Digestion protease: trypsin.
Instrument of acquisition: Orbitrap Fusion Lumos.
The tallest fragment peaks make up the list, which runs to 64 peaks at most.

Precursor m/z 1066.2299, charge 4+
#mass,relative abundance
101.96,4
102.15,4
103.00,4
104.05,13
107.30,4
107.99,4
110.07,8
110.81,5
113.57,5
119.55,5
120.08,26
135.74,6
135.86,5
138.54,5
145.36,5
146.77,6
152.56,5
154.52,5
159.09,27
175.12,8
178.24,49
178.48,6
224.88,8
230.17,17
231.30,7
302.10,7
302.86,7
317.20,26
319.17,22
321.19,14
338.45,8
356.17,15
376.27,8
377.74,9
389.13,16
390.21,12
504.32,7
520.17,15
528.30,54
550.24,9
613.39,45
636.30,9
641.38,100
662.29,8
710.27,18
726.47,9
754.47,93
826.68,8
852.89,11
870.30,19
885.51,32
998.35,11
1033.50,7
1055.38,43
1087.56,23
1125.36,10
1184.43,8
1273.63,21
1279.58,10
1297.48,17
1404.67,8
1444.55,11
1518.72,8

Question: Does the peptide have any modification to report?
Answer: The answer is yes: a TMT 6/10/11-plex tag on the N-terminus, carbamidomethylation on C29, carbamidomethylation on C30 and carbamidomethylation on C31.

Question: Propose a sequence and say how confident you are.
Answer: (+229.16)-SPNIIMSDADMNWAVEQAHFALFFNQGQC(+57.02)C(+57.02)C(+57.02)AGSR
P(correct): 99%

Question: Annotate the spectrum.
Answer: 175.12 y1, 319.17 y3, 390.21 y4, 550.24 y5, 710.27 y6, 870.30 y7, 998.35 y8, 1055.38 y9, 1297.48 y11, 1444.55 y12, 317.20 b1, 528.30 b3, 641.38 b4, 754.47 b5, 885.51 b6, 1087.56 b8, 1273.63 b10, 1404.67 b11, 1518.72 b12, 613.39 a4, 726.47 a5, 302.10 internal DAD, 356.17 internal AHF, 389.13 internal SDAD, 104.05 imm(M), 110.07 imm(H), 120.08 imm(F), 159.09 imm(W), 230.17 cleaved tag

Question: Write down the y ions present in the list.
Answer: y1, y3, y4, y5, y6, y7, y8, y9, y11 and y12.

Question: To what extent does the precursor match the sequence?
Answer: Taking 1066.2298 as the calculated m/z, the error equals +0.1 ppm.

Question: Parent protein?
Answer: Aldehyde dehydrogenase domain-containing protein (ALDH2, A0ABI8ADG5), residues 290 to 324.

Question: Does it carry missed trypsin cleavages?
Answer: No missed cleavages.